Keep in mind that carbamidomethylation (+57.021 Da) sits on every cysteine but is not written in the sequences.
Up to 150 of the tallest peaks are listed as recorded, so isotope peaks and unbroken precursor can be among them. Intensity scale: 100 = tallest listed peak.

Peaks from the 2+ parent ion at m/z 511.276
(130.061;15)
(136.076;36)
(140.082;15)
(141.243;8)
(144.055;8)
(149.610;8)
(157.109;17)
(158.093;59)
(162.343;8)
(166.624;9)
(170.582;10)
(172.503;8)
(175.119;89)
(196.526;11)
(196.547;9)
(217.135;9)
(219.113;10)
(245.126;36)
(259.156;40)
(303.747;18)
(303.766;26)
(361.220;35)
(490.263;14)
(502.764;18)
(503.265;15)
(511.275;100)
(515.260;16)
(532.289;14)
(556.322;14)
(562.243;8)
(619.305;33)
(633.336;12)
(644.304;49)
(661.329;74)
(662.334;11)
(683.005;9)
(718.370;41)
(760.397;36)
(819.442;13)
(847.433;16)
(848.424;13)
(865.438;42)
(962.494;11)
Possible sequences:
1. RFVEEVSR - almost certain, 99%
Modified residues: none
Calculated mass: 1020.5352 Da
Bonds covered: 7 of 7
Species: Equus caballus
Precursor neutral mass: 1020.537 Da
Residues the ladder does not order: none
Labelled peaks: y1-H2O = 157.109; y1-NH3 = 158.093; y1 = 175.119; y2-NH3 = 245.126; y3 = 361.220; y4 = 490.263; p-NH3^2 = 502.764; p-NH3^2 iso1 = 503.265; p^2 = 511.275; b4-NH3 = 515.260; b4 = 532.289; y5 = 619.305; a5 = 633.336; b5-NH3 = 644.304; b5 = 661.329; b5 iso1 = 662.334; y6 = 718.370; b6 = 760.397; a7 = 819.442; b7 = 847.433; y7-NH3 = 848.424; y7 = 865.438

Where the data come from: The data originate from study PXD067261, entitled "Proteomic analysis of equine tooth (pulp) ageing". Organism(s): Equus caballus. Conditions of this sample: material: dental pulp of cheek tooth; extract: guanidine hydrochloride extract. Peptides were generated by digestion with trypsin. Tandem mass spectra were obtained on Q Exactive HF.